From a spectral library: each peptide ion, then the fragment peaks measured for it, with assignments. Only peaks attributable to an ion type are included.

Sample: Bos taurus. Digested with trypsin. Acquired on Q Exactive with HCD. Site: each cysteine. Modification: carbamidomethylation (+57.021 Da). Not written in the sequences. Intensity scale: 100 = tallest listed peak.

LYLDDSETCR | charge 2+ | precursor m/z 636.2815
BEGIN PEAKS
175.1187 → 20 "y1"
249.1592 → 100 "a2"
277.1538 → 51 "b2"
652.2687 → 30 "y5"
767.2973 → 26 "y6"
882.3230 → 63 "y7"
995.4064 → 93 "y8"
END PEAKS
Reliability: firm